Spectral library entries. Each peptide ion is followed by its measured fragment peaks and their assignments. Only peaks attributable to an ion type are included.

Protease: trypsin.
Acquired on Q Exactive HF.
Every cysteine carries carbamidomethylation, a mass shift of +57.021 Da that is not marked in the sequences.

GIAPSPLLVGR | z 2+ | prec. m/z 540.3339
143.117 : 45 [a2]; 171.112 : 60 [b2]; 175.118 : 30 [y1]; 185.091 : 17 [internal-PS]; 327.717 : 57 [y6^2+]; 419.760 : 18 [y8^2+]; 444.291 : 14 [y4]; 654.427 : 73 [y6]; 741.458 : 24 [y7]; 838.511 : 100 [y8]
909.546 : 9 [y9]
How sure: 99%

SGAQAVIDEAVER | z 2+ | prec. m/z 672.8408
145.060 : 7 [b2]; 175.118 : 20 [y1]; 200.102 : 18 [internal-AQ]; 213.158 : 6 [internal-VI]; 216.097 : 21 [b3]; 327.128 : 10 [b4-17]; 344.155 : 9 [b4]; 415.192 : 29 [b5]; 474.265 : 12 [y4]; 514.259 : 11 [b6]
603.305 : 21 [y5]; 718.334 : 39 [y6]; 831.416 : 100 [y7]; 930.485 : 79 [y8]; 1001.522 : 70 [y9]
How sure: 99%

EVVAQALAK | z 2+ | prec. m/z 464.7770
143.117 : 17 [internal-VA-28]; 147.112 : 10 [y1]; 171.112 : 14 [internal-VA]; 201.122 : 91 [a2]; 211.107 : 9 [b2-18]; 218.149 : 20 [y2]; 229.117 : 22 [b2]; 271.138 : 9 [internal-AQA]; 310.174 : 25 [b3-18]; 402.270 : 39 [y4]
513.298 : 8 [y5-17]; 530.330 : 27 [y5]; 601.364 : 100 [y6]; 700.432 : 62 [y7]
How sure: 99%